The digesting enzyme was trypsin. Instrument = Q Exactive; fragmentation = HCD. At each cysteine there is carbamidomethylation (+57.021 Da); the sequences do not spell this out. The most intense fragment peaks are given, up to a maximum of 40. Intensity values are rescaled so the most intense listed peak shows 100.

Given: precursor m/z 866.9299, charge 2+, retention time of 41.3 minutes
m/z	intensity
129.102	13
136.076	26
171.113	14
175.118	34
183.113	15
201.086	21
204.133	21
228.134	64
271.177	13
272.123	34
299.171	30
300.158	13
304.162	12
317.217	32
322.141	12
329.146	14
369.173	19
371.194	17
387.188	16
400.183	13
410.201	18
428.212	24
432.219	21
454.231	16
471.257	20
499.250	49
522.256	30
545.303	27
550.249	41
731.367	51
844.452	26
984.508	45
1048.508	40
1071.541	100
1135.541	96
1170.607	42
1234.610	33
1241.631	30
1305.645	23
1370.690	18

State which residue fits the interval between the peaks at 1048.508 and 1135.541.
With a residue mass of 87.032, serine (S) matches the gap of 87.033.

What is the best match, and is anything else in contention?
- GAVAEAVSGM[Oxidation]LGELQER - 99%

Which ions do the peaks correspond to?
175.118 y1; 304.162 y2; 432.219 y3; 545.303 y4; 731.367 y6; 844.452 y7; 1048.508 y9; 1135.541 y10; 1234.610 y11; 1305.645 y12; 228.134 b3; 299.171 b4; 428.212 b5; 499.250 b6; 984.508 y9-CH4SO; 1071.541 y10-CH4SO; 1170.607 y11-CH4SO; 1370.690 y13-CH4SO; 410.201 b5-H2O; 271.177 a4; 471.257 a6; 171.113 int. AV; 201.086 int. AE; 272.123 int. AEA; 371.194 int. ELQ; 387.188 int. EAVS

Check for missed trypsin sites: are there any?
No, none.

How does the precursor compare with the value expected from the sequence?
That is an error of -0.5 ppm, since the calculated m/z is 866.9304.